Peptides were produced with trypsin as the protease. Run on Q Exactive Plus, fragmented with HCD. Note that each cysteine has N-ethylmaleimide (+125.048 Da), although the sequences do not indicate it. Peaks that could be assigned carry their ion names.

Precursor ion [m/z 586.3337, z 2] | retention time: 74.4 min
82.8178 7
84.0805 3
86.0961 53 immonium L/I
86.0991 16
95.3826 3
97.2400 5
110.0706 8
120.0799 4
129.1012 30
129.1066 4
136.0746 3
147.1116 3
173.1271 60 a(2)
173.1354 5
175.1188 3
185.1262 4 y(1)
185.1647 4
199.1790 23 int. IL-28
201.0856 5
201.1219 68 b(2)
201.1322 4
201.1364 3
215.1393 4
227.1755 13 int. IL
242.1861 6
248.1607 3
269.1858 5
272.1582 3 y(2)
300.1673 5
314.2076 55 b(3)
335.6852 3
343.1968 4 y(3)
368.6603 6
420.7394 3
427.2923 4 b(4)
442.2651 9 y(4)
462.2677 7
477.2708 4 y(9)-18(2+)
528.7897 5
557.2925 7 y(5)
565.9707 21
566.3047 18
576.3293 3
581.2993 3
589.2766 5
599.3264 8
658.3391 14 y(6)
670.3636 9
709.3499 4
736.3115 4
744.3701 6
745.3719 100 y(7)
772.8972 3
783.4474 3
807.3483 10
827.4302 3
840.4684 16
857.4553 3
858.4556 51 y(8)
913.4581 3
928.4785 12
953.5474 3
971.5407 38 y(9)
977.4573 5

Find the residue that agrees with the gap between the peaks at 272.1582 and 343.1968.
A residue mass of 71.0371, that of alanine (A), matches the observed gap of 71.0386.

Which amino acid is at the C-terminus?
Residue: arginine (R).

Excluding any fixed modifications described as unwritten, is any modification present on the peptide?
Yes, the peptide carries a heavy SILAC label on R11.

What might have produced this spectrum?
{"SILISTDVASR[+10.0083]": "very strong, 99%"}